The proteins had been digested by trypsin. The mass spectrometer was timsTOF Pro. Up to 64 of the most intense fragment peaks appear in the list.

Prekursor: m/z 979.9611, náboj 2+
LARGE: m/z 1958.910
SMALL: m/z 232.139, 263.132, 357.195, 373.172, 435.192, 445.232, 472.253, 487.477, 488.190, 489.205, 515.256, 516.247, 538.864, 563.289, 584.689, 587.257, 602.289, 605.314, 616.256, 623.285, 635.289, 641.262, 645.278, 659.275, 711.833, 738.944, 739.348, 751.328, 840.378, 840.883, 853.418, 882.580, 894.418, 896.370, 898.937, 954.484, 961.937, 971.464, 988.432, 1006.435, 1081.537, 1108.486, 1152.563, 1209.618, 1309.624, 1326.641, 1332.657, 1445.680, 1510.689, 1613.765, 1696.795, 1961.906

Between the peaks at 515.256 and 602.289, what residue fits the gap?
The residue matching the gap of 87.033 is serine (S), residue mass 87.032.

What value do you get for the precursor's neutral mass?
1957.908 Da, where the mass equals 2 times (m/z − 1.00728).

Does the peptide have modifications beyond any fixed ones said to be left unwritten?
No modification to report.

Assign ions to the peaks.
  232.139 y2 +GR
  515.256 y5 +PAD
  602.289 y6 +S
  739.348 y7 +H
  1081.537 y10 +QTL
  1152.563 y11 +A
  1209.618 y12 +G
  605.314 y12++
  1510.689 y14 +WD
  1696.795 y15 +W
  635.289 b4
  1006.435 b8
  840.378 y15-NH3++
  988.432 b8-H2O
  971.464 prec-NH3++
  1958.910 prec
  488.190 internal WWD
  587.257 internal VWWD
  840.883 y15-NH3++ isotope

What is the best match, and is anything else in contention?
#1 YVWWDGAQTLHSPADGR | 0.99

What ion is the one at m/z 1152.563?
m/z 1152.563 is due to y11, that is, the last 11 residues (AQTLHSPADGR), charge 1+.

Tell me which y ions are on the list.
y2, y5, y6, y7, y10, y11, y12, y14 and y15.

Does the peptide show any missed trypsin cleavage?
No, none.

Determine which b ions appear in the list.
b4 and b8.